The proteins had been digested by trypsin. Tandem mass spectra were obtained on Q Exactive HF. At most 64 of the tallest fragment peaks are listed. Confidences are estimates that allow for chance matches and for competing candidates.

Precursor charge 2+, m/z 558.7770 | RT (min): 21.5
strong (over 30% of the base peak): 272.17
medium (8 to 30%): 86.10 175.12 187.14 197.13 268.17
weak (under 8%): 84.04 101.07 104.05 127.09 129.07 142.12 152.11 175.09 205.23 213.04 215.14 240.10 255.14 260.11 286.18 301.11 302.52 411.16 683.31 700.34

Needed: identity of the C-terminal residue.
Arginine, symbol R.

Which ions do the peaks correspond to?
y1 +R = 175.12, y2 +P = 272.17, y6 = 700.34, b2 +LT = 215.14, b3 +A = 286.18, y2-17 = 255.14, y6-17 = 683.31, b2-18 = 197.13, b3-18 = 268.17, a2 = 187.14, int MQ = 260.11, int QGD = 301.11, imm. Q-17 = 84.04, imm. L/I = 86.10, imm. Q = 101.07, imm. M = 104.05

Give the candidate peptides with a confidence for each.
  LTAMQQGDPR 0.99

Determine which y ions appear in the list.
y1, y2 and y6.

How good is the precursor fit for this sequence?
Using the theoretical m/z of 558.7769, one obtains an error of +0.1 ppm.

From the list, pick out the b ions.
b2 and b3.